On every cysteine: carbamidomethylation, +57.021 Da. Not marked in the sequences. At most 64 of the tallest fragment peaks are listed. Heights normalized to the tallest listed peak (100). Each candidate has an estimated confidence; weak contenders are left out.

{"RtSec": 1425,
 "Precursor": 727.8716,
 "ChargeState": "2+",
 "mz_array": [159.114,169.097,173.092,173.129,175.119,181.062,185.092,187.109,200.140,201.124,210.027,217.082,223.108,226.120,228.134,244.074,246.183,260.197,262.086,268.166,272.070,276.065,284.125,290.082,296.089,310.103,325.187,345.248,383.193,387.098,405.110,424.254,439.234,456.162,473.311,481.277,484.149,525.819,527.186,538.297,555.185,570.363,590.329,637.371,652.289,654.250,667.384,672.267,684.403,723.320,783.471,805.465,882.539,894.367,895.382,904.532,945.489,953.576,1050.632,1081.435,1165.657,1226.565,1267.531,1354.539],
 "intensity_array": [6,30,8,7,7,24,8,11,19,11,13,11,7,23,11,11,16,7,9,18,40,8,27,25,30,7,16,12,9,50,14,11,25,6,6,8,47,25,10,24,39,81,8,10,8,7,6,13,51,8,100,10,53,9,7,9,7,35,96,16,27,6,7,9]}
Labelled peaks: y2 = 246.183, y3 = 345.248, y4 = 473.311, y5 = 570.363, y6 = 684.403, y7 = 783.471, y8 = 882.539, y9 = 953.576, y10 = 1050.632, y10++ = 525.819, y11 = 1165.657, b2 = 290.082, b3 = 405.110, b6 = 672.267, y6-NH3 = 667.384, b2-H2O = 272.070, b3-H2O = 387.098, b4-H2O = 484.149, b5-H2O = 555.185, b6-H2O = 654.250, a2 = 262.086, PA internal = 169.097, QV-CO internal = 200.140, PQ internal = 226.120, QV internal = 228.134, PAV internal = 268.166, CD internal = 276.065, DPA internal = 284.125, PQV internal = 325.187, DPAV internal = 383.193, PQVV internal = 424.254, VNPQ internal = 439.234, PAVVN internal = 481.277
Match: ECDPAVVNPQVVK, 0.99
Monoisotopic mass: 1453.7235 Da
Error: +3.5 ppm
Intensity explained: 75%
Cleavages seen: 10 of 12
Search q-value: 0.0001
Neutral mass: 1453.729 Da

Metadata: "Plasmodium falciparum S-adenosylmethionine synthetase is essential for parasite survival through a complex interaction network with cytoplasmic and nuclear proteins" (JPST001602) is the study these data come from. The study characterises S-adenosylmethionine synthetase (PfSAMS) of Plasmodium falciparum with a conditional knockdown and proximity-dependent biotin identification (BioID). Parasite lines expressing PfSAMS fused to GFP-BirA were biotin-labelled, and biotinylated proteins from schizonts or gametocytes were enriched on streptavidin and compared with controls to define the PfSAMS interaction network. Sample conditions: organism: Plasmodium falciparum; strain: NF54; extract: streptavidin pull-down of biotinylated proteins; method: nanoLC-MS/MS Orbitrap Exploris 480 DDA positive mode. The proteins were cleaved with trypsin. The fragments were produced by HCD.